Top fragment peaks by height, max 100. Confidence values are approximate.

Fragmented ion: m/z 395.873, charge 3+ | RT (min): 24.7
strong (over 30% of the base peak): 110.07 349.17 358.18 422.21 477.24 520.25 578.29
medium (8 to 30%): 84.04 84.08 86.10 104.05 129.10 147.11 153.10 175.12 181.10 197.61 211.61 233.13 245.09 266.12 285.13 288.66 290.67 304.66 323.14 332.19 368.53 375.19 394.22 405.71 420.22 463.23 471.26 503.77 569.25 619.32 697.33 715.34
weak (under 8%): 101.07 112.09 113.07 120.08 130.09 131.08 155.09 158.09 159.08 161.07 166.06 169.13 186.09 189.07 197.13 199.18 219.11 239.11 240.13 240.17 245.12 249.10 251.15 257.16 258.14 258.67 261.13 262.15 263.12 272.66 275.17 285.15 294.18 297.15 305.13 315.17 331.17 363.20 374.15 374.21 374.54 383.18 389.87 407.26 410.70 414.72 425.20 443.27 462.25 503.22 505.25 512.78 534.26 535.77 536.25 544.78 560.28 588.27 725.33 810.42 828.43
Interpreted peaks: 175.12: y1+, 262.15: y2+, 363.20: y3+, 420.22: y4+, 477.24: y5+, 578.29: y6+, 715.34: y7+, 828.43: y8+, 414.72: y8++, 544.78: y10++, 245.09: b2+, 358.18: b3+, 471.26: b4+, 304.66: b5++, 158.09: y1-NH3+, 245.12: y2-NH3+, 560.28: y6-H2O+, 697.33: y7-H2O+, 349.17: y7-H2O++, 810.42: y8-H2O+, 405.71: y8-H2O++, 462.25: y9-H2O++, 512.78: y10-CH4SO++, 535.77: y10-H2O++, 181.10: b2-CH4SO+, 294.18: b3-CH4SO+, 407.26: b4-CH4SO+, 443.27: a4+, 374.54: precursor-CH4SO+++, 389.87: precursor-H2O+++, 131.08: internal TG-CO, 159.08: internal TG, 233.13: internal M[Oxidation]I-CO, 239.11: internal HT, 251.15: internal IH, 261.13: internal M[Oxidation]I, 374.21: internal M[Oxidation]II, 86.10: immonium L/I, 104.05: immonium M, 110.07: immonium H, 112.09: immonium R-NH3
Top candidate: PM[Oxidation]IIHTGGTSR - 95%
Monoisotopic mass: 1184.5972 Da
Matched intensity: 49%
Bond coverage: 10 of 10
Protein: Scinderin like b (scinlb, A0A671XT38)
Species: Sparus aurata
Precursor neutral mass: 1184.597 Da

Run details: Sample origin: Sparus aurata. The sample: material: skin mucus; treatment: hypoxia. The digestion used trypsin. Instrument for these spectra: Q Exactive.